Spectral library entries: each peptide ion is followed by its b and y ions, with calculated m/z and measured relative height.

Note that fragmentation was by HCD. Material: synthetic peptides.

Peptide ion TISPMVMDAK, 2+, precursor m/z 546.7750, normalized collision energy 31
147.113  58 <y1>; 215.139  82 <b2>; 218.150  42 <y2>; 282.147  1 <y5^2>; 302.171  30 <b3>; 333.177  10 <y3>; 396.193  13 <y7^2>; 399.224  3 <b4>; 439.709  9 <y8^2>; 464.217  26 <y4>;
563.286  38 <y5>; 694.326  27 <y6>; 760.373  4 <b7>; 791.379  45 <y7>; 878.411  100 <y8>

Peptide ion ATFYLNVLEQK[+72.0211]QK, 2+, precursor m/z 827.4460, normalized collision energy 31
147.113  24 <y1>; 173.092  16 <b2>; 275.171  24 <y2>; 320.160  34 <b3>; 475.287  46 <y3>; 483.224  22 <b4>; 529.796  1 <y8^2>; 596.308  8 <b5>; 603.346  41 <y4>; 667.869  1 <y10^2>;
690.364  1 <b11^2>; 710.351  7 <b6>; 732.389  54 <y5>; 809.419  13 <b7>; 845.473  100 <y6>; 922.503  1 <b8>; 944.541  38 <y7>; 1051.546  2 <b9>; 1058.584  82 <y8>; 1171.668  41 <y9>;
1179.604  2 <b10>; 1334.731  17 <y10>; 1379.721  1 <b11>; 1481.800  4 <y11>

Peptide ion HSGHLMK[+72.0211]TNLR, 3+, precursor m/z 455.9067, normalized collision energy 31
175.119  60 <y1>; 210.093  33 <b4^2>; 225.098  22 <b2>; 266.635  55 <b5^2>; 282.120  23 <b3>; 288.203  9 <y2>; 332.155  11 <b6^2>; 352.208  12 <y5^2>; 402.246  15 <y3>; 417.729  5 <y6^2>;
419.179  100 <b4>; 432.213  37 <b7^2>; 474.271  3 <y7^2>; 482.737  2 <b8^2>; 503.294  73 <y4>; 532.263  25 <b5>; 539.759  13 <b9^2>; 542.800  12 <y8^2>; 571.311  5 <y9^2>; 596.301  7 <b10^2>;
614.827  19 <y10^2>; 663.303  20 <b6>; 703.410  88 <y5>; 834.450  77 <y6>; 863.419  3 <b7>; 947.534  6 <y7>

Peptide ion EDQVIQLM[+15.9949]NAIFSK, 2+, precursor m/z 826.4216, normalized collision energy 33
147.113  17 <y1>; 234.145  31 <y2>; 245.077  8 <b2>; 373.135  100 <b3>; 381.213  53 <y3>; 472.204  37 <b4>; 494.297  19 <y4>; 565.334  14 <y5>; 585.288  6 <b5>; 679.377  17 <y6>;
713.346  3 <b6>; 826.413  38 <y7>; 826.430  38 <b7>; 939.497  23 <y8>; 1067.555  34 <y9>; 1180.639  40 <y10>; 1279.708  7 <y11>

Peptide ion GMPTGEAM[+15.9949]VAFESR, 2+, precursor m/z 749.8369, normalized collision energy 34
175.119  100 <y1>; 262.151  27 <y2>; 391.194  5 <y3>; 538.262  23 <y4>; 609.299  48 <y5>; 655.806  52 <y12^2>; 708.367  25 <y6>; 855.403  29 <y7>; 926.440  28 <y8>; 1055.483  10 <y9>;
1112.504  51 <y10>; 1213.552  23 <y11>; 1310.604  18 <y12>